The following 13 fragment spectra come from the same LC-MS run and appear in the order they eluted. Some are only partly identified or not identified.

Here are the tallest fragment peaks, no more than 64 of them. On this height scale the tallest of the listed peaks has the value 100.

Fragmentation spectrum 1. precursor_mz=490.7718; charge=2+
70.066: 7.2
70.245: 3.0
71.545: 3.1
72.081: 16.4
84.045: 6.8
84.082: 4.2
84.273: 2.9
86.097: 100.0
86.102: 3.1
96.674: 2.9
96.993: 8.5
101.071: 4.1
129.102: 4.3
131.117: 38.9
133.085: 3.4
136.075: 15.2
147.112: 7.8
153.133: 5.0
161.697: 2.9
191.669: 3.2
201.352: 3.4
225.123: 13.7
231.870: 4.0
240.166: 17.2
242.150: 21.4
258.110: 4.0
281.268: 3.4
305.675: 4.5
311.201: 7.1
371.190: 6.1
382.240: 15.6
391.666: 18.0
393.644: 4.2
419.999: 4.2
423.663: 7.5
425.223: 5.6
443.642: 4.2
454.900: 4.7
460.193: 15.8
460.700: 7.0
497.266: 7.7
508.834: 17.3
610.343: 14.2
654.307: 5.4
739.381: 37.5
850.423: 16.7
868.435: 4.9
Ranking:
* LQELDAASK[Label:13C(6)] [99%]
Modified residues: a heavy SILAC label on K9
Molecular formula: C35[13C]6H71N11O16
Bonds covered: 7 of 8
Organism: Mus musculus
Precursor neutral mass: 979.529 Da
Fragment assignments:
153.13  y1+
240.17  y2+
311.20  y3+
382.24  y4+
497.27  y5+
610.34  y6+
305.68  y6++
739.38  y7+
242.15  b2+
371.19  b3+
850.42  y8-NH3+
425.22  y8-H2O++
225.12  b2-NH3+
258.11  int(QE)
84.05  E-H2O immonium
86.10  L/I immonium
101.07  Q immonium

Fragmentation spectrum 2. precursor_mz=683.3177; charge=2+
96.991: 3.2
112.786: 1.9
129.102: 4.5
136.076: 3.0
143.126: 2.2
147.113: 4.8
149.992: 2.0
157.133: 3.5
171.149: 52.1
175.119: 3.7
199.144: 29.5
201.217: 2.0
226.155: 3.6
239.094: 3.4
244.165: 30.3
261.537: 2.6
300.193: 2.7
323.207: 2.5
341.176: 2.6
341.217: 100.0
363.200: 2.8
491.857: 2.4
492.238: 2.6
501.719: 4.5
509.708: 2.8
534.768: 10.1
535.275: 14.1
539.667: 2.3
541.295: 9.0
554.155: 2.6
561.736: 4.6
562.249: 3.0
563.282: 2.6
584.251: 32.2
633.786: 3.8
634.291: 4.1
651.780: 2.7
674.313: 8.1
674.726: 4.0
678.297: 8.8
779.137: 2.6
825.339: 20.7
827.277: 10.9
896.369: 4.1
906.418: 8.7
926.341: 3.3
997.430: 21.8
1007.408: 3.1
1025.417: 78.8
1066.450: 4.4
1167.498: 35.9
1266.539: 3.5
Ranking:
* VVTC[Carbamidomethyl]EVDAEPPK plus a sodium ion in place of a proton (+21.982 Da), site not determined [90%]
Organism: Mus musculus
Precursor neutral mass: 1364.621 Da
Fragment assignments:
147.11  y1+
244.17  y2+
341.22  y3+
541.30  y5+
678.30  y6+
906.42  y8+
1066.45  y9+
1167.50  y10+
584.25  y10++
633.79  y11++
199.14  b2+
300.19  b3+
825.34  b7+
896.37  b8+
1025.42  b9+
129.10  y1-H2O+
226.16  y2-H2O+
323.21  y3-H2O+
1007.41  b9-H2O+
171.15  a2+
997.43  a9+
674.31  precursor-H2O++
634.29  y11++ M+1

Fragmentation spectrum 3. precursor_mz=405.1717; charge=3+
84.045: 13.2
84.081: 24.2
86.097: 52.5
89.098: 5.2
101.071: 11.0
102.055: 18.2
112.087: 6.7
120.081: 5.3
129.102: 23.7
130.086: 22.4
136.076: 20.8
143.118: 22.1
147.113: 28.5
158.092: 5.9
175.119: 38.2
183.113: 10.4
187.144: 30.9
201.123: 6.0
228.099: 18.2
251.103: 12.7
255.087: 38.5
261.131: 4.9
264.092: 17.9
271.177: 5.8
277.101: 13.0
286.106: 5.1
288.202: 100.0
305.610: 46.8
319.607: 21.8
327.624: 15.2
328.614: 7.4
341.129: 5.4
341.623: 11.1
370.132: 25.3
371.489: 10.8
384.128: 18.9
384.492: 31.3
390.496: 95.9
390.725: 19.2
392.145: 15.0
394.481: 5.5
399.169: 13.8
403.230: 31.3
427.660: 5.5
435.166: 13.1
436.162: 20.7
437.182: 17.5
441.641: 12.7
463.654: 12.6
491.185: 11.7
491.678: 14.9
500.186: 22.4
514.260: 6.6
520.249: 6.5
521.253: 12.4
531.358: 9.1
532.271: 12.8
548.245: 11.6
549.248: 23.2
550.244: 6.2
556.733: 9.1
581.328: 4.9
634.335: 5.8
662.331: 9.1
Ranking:
* TIQGDEEDLR with a calcium ion in place of two protons (+37.947 Da); the site is not settled [90%]
Organism: Mus musculus
Precursor neutral mass: 1212.493 Da
Fragment assignments:
175.12  y1+
288.20  y2+
403.23  y3+
532.27  y4+
436.16  y7++
500.19  y8++
556.73  y9++
371.49  y9+++
158.09  y1-NH3+
271.18  y2-NH3+
514.26  y4-H2O+
491.19  y8-H2O++
491.68  y8-NH3++
187.14  a2+
399.17  precursor-H2O+++
84.05  E-H2O immonium
86.10  L/I immonium
101.07  Q immonium
102.06  E immonium
112.09  R-NH3 immonium

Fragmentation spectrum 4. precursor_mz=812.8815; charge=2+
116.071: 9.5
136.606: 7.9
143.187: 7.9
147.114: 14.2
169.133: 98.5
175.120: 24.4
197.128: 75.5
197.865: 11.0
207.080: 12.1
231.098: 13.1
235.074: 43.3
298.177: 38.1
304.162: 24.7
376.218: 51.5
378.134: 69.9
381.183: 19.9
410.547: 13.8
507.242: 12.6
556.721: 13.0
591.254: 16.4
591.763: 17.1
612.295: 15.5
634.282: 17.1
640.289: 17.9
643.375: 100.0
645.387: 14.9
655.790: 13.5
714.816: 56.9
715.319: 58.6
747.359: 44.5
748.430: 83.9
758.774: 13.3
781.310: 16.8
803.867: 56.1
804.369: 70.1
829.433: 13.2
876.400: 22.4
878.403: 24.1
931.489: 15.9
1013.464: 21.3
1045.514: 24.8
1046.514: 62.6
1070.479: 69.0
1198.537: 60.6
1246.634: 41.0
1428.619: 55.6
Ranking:
* [Delta:H(2)C(2)]-AVTEQGHELSNEER [75%]
Precursor neutral mass: 1623.748 Da
Fragment assignments:
175.12  y1+
304.16  y2+
634.28  y5+
747.36  y6+
876.40  y7+
1013.46  y8+
507.24  y8++
1070.48  y9+
1198.54  y10+
1428.62  y12+
714.82  y12++
197.13  b2+
298.18  b3+
612.30  b6+
878.40  b8+
591.25  y10-NH3++
655.79  y11-NH3++
169.13  a2+
803.87  precursor-H2O++
804.37  precursor-NH3++
231.10  int(TE)
715.32  y12++ M+1

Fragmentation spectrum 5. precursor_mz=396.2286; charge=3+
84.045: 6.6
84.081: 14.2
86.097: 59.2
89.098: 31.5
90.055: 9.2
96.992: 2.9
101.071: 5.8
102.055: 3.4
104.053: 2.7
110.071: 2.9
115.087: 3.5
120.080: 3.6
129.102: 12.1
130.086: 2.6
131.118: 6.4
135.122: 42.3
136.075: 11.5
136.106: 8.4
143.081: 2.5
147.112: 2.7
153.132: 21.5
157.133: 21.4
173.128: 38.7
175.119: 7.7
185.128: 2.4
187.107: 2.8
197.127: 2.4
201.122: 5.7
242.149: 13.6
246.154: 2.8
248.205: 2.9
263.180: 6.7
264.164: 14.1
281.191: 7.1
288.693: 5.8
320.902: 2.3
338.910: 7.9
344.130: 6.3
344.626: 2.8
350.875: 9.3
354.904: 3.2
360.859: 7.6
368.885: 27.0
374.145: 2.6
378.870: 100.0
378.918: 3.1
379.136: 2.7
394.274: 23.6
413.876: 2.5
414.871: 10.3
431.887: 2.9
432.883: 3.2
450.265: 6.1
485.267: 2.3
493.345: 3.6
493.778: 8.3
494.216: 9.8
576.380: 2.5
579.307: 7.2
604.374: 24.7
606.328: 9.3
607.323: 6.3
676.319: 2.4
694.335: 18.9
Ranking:
* SLK[Label:13C(6)]DEDVLQK[Label:13C(6)] [99%]
Modified residues: a heavy SILAC label on K3 and a heavy SILAC label on K10
Molecular formula: C38[13C]12H87N13O19
Bonds covered: 7 of 9
Organism: Mus musculus
Precursor neutral mass: 1185.664 Da
Fragment assignments:
153.13  y1+
281.19  y2+
394.27  y3+
493.35  y4+
493.78  y8++
201.12  b2+
450.27  b4+
579.31  b5+
694.34  b6+
135.12  y1-H2O+
136.11  y1-NH3+
263.18  y2-H2O+
264.16  y2-NH3+
485.27  y8-NH3++
676.32  b6-H2O+
173.13  a2+
494.22  int(K[Label:13C(6)]DED)
84.05  E-H2O immonium
86.10  L/I immonium
101.07  Q immonium
102.06  E immonium

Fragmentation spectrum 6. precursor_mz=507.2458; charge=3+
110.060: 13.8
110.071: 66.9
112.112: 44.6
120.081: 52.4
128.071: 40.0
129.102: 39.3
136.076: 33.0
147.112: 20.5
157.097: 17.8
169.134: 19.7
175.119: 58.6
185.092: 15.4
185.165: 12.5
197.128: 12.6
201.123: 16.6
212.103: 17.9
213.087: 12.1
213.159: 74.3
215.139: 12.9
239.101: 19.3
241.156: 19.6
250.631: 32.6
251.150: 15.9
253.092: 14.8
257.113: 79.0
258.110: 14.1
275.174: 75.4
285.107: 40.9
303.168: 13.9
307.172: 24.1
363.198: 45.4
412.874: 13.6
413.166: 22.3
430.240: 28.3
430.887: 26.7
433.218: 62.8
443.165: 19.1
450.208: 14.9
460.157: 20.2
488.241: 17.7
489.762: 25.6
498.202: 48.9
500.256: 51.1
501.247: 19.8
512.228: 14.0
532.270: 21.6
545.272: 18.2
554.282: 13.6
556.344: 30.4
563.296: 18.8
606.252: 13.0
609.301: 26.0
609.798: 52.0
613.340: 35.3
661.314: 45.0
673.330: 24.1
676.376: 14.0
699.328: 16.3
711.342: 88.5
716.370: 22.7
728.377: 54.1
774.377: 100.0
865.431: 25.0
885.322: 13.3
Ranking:
* [Delta:H(2)C(2)]-EEQELHDIHSTR [90%]
Modified residues: an acetaldehyde adduct on the N-terminus
Bonds covered: 9 of 11
Organism: Mus musculus
Precursor neutral mass: 1518.716 Da
Fragment assignments:
175.12  y1+
363.20  y3+
500.26  y4+
250.63  y4++
613.34  y5+
307.17  y5++
728.38  y6+
865.43  y7+
433.22  y7++
489.76  y8++
554.28  y9++
285.11  b2+
413.17  b3+
711.34  y6-NH3+
545.27  y9-H2O++
609.30  y10-H2O++
609.80  y10-NH3++
128.07  a1+
257.11  a2+
501.25  precursor-H2O+++
251.15  int(LH)
253.09  int(HD)
258.11  int(EQ)
110.07  H immonium

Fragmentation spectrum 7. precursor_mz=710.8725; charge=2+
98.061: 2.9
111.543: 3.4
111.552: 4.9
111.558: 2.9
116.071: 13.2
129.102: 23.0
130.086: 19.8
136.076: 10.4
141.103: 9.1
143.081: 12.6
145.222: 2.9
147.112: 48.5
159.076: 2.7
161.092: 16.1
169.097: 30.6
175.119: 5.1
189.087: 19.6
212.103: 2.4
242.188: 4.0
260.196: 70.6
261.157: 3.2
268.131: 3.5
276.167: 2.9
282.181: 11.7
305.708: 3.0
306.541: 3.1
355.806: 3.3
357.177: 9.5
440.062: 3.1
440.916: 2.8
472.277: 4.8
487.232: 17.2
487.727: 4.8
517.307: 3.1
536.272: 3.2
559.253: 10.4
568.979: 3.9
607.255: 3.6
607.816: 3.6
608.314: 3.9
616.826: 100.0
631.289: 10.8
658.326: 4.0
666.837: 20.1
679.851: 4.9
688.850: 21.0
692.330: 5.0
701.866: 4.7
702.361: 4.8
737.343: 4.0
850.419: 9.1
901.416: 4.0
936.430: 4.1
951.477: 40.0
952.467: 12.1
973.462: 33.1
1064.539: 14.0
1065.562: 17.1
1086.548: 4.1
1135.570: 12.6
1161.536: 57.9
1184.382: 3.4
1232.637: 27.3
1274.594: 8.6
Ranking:
* STPAITLENPDIK and a sodium ion in place of a proton (+21.982 Da), position not fixed by the fragments [90%]
Organism: Mus musculus
Precursor neutral mass: 1419.730 Da
Fragment assignments:
147.11  y1+
260.20  y2+
472.28  y4+
737.34  y6+
850.42  y7+
951.48  y8+
1232.64  y11+
616.83  y11++
189.09  b2+
357.18  b4+
1161.54  b11+
129.10  y1-H2O+
130.09  y1-NH3+
607.82  y11-H2O++
608.31  y11-NH3++
268.13  b3-H2O+
161.09  a2+
701.87  precursor-H2O++
702.36  precursor-NH3++
141.10  int(PA-CO)
169.10  int(PA)
212.10  int(NP)
282.18  int(PAI)

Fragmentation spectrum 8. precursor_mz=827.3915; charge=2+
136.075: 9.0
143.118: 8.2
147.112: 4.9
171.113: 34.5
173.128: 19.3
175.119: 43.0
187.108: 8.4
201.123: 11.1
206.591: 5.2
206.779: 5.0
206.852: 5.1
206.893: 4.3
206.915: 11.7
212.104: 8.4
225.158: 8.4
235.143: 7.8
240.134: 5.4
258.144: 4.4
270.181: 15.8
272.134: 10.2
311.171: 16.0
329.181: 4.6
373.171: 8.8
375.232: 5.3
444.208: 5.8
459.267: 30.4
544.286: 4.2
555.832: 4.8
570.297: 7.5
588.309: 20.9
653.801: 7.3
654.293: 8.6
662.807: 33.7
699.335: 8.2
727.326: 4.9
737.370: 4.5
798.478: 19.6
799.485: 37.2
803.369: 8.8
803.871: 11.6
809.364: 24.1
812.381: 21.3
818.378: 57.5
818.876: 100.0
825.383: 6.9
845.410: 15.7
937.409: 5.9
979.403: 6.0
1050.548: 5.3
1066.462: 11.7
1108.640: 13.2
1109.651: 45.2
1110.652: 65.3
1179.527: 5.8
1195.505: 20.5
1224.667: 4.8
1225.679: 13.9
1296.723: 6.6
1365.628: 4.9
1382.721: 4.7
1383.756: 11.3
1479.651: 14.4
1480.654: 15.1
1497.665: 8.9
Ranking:
* SIEQSIEQEEGLNR, carrying a sodium ion in place of a proton (+21.982 Da) at an undetermined site [80%]
* SIQESIEQEEGLNR + a sodium ion in place of a proton (+21.982 Da) (site open) [5%]
Precursor neutral mass: 1652.768 Da
Fragment assignments, assuming the first:
175.12  y1+
459.27  y4+
588.31  y5+
845.41  y7+
727.33  y12++
201.12  b2+
809.36  b7+
1066.46  b9+
1195.51  b10+
1479.65  b13+
272.13  y2-NH3+
570.30  y5-H2O+
699.34  y6-H2O+
173.13  a2+
818.38  precursor-H2O++
818.88  precursor-NH3++
143.12  int(GL-CO)
171.11  int(GL)
311.17  int(QSI-H2O)
329.18  int(QSI)
1480.65  b13+ M+1

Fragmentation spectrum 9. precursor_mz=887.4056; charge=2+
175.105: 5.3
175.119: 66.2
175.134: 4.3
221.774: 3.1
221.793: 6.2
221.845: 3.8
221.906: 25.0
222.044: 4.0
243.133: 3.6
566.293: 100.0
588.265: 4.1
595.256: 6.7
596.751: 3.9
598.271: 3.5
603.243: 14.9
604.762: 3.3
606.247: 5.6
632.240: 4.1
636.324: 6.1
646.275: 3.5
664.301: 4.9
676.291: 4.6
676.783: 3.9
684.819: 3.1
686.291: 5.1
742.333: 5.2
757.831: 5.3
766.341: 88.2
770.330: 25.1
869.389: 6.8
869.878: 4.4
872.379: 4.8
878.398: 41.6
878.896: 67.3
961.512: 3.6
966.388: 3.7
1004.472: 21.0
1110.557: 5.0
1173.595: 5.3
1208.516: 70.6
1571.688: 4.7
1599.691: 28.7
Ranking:
* IEYNVEHSVDYVER + a sodium ion in place of a proton (+21.982 Da) (site open) [40%]
Precursor neutral mass: 1772.797 Da
Fragment assignments:
175.12  y1+
566.29  y4+
1004.47  y8+
766.34  y12++
243.13  b2+
770.33  b6+
1208.52  b10+
604.76  b10++
686.29  b11++
1599.69  b13+
676.29  y11-NH3++
757.83  y12-NH3++
742.33  a6+
1571.69  a13+
878.40  precursor-H2O++
878.90  precursor-NH3++

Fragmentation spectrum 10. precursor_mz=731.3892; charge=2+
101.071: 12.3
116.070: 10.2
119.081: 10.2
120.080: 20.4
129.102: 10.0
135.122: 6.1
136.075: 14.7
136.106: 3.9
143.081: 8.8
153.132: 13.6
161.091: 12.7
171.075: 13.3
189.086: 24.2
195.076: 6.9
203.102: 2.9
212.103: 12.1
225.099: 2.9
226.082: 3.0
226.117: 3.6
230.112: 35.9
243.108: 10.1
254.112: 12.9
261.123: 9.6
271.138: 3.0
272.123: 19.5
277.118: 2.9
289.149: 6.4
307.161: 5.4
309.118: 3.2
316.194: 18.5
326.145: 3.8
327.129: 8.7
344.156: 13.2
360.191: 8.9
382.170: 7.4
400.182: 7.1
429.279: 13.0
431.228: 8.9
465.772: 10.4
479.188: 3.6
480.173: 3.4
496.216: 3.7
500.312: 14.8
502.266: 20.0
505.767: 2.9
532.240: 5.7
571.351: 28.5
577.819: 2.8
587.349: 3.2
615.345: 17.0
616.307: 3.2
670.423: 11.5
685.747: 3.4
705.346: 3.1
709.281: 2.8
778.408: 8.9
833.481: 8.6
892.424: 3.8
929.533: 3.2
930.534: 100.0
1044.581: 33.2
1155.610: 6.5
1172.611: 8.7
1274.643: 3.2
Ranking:
* STTQNPYVAALYK[Label:13C(6)] [99%]
Modified residues: a heavy SILAC label on K13
Molecular formula: C60[13C]6H102N16O21
Bonds covered: 10 of 12
Organism: Mus musculus
Precursor neutral mass: 1460.764 Da
Fragment assignments:
153.13  y1+
316.19  y2+
429.28  y3+
500.31  y4+
571.35  y5+
670.42  y6+
833.48  y7+
930.53  y8+
465.77  y8++
1044.58  y9+
189.09  b2+
532.24  b5+
135.12  y1-H2O+
136.11  y1-NH3+
1155.61  y10-NH3+
171.08  b2-H2O+
272.12  b3-H2O+
400.18  b4-H2O+
161.09  a2+
143.08  int(AA)
203.10  int(TT)
212.10  int(NP)
230.11  int(TQ)
243.11  int(QN)
261.12  int(PY)
326.15  int(TQN-H2O)
344.16  int(TQN)
360.19  int(PYV)
431.23  int(PYVA)
502.27  int(PYVAA)
615.35  int(PYVAAL)
101.07  Q immonium
136.08  Y immonium

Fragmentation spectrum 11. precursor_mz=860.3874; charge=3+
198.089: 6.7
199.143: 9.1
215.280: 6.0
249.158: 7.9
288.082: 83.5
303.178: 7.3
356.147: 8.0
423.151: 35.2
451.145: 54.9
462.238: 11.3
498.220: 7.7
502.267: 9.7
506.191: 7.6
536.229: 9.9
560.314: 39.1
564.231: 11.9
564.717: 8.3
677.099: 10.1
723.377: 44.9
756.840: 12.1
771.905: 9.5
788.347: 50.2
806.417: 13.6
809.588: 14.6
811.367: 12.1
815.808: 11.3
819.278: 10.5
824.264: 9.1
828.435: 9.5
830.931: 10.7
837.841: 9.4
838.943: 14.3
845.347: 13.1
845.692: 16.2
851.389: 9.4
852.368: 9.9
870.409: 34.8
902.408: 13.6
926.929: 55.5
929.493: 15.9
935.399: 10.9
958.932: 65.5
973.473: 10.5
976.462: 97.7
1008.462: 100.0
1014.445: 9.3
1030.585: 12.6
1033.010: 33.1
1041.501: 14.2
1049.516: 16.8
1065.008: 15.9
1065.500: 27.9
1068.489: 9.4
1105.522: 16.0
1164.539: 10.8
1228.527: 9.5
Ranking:
* DGDYIVNVQPIDDGWM[Oxidation]YGTVQR with a sodium ion in place of a proton (+21.982 Da); the site is not settled [90%]
Organism: Mus musculus
Precursor neutral mass: 2578.140 Da
Fragment assignments:
303.18  y2+
560.31  y5+
723.38  y6+
870.41  y7+
1228.53  y10+
788.35  y13++
852.37  y14++
958.93  y16++
1008.46  y17++
1065.01  y18++
288.08  b3+
451.15  b4+
564.23  b5+
806.42  y7-CH4SO+
1049.52  y9-CH4SO+
1164.54  y10-CH4SO+
926.93  y16-CH4SO++
976.46  y17-CH4SO++
1033.01  y18-CH4SO++
423.15  a4+

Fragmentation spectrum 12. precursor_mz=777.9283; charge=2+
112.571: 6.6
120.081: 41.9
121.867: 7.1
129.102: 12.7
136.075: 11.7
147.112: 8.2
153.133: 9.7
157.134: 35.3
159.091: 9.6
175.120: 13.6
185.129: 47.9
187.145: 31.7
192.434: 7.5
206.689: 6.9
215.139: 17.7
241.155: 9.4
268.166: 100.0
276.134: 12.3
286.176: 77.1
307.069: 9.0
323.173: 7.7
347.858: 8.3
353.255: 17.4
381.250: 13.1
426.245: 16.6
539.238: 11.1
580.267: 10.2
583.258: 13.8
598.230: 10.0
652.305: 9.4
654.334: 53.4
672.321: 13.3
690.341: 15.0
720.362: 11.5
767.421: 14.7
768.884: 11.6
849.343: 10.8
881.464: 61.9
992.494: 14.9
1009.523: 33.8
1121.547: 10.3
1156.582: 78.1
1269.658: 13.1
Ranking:
* ALTLFQNINNC[Carbamidomethyl]LK[Label:13C(6)] [99%]
Modified residues: carbamidomethylation on C11 and a heavy SILAC label on K13
Molecular formula: C62[13C]6H113N19O20S
Bonds covered: 9 of 12
Organism: Mus musculus
Precursor neutral mass: 1553.842 Da
Fragment assignments:
153.13  y1+
426.25  y3+
654.33  y5+
767.42  y6+
881.46  y7+
1009.52  y8+
1156.58  y9+
1269.66  y10+
185.13  b2+
286.18  b3+
992.49  y8-NH3+
268.17  b3-H2O+
381.25  b4-H2O+
157.13  a2+
187.15  int(LT-CO)
215.14  int(LT)
276.13  int(FQ)
120.08  F immonium

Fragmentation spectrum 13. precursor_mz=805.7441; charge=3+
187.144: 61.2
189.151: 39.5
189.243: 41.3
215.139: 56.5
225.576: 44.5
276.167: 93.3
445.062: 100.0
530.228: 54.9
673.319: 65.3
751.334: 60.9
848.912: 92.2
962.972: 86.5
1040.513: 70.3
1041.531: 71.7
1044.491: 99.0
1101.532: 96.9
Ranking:
* LTLYDIAHTPGVAADLSHIETR with a sodium ion in place of a proton (+21.982 Da) (unlocalised) [40%]
Precursor neutral mass: 2414.210 Da
Fragment assignments:
276.17  y2+
848.91  y16++
962.97  y18++
1044.49  y19++
215.14  b2+
187.14  a2+

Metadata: The sample was taken from Mus musculus. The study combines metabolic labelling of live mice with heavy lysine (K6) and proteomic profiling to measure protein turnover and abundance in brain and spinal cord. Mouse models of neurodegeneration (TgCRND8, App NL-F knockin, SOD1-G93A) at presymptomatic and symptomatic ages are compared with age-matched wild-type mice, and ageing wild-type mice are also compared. Sample conditions: medium: heavy lysine (13C6-lysine) diet. Proteins were digested with trypsin. For these measurements the instrument was Q Exactive and fragmentation was done by HCD.